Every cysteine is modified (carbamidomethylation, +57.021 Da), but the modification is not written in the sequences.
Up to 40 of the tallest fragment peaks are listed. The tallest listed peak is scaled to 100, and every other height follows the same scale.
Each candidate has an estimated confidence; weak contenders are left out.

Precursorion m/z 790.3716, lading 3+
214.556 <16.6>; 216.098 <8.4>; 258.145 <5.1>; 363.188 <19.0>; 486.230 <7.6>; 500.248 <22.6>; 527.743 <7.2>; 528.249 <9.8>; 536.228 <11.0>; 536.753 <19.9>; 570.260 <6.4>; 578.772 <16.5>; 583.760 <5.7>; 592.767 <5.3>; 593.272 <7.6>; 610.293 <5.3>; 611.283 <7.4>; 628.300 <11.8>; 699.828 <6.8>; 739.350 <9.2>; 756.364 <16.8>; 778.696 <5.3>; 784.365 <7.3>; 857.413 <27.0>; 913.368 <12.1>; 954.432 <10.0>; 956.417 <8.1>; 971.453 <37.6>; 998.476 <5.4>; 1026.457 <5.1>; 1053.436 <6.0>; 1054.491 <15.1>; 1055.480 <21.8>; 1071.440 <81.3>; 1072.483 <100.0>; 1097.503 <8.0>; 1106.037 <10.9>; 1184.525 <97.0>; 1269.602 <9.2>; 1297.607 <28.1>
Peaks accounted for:
216.098,int. TN
258.145,y2-H2O
363.188,y3
486.230,y8^2+
500.248,y4
527.743,y9-H2O^2+
528.249,y9-NH3^2+
536.228,b9^2+
536.753,y9^2+
583.760,b10-H2O^2+
592.767,b10^2+
593.272,b10^2+ M+1
610.293,y5-H2O
611.283,y5-NH3
628.300,y5
699.828,b12^2+
739.350,y6-NH3
756.364,y6
784.365,p-H2O^3+
857.413,y7
954.432,y8-NH3
956.417,b8
971.453,y8
1053.436,b9-H2O
1054.491,y9-H2O
1055.480,y9-NH3
1071.440,b9
1097.503,y18-NH3^2+
1106.037,y18^2+
1184.525,b10
1297.607,b11
Potential peptides: {"SASEYRFDDLITNTQQHSEK": 0.99}
Chemical formula: C100H153N29O38
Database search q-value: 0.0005
Source protein: Sporulation-specific protein 22 (SPO22, P40511)
Precursor neutral mass: 2368.093 Da
Order not shown by the fragments: S1-A2, S3-D8, S18-K20

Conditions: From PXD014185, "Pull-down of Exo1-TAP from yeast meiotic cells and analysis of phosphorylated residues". Taxonomy: Saccharomyces cerevisiae. Conditions of this sample: strain: VBD2070; material: meiotic cells; genotype: ndt80 deletion, Exo1-TAP, inducible CDC5; treatment: CDC5 induction; time: 8 h 15 min in meiosis (1 h 15 min after CDC5 induction); medium: sporulation medium; extract: Exo1-TAP pull-down, excised gel band. The proteins underwent trypsin digestion. Mass spectrometer Q Exactive HF-X, fragmentation HCD.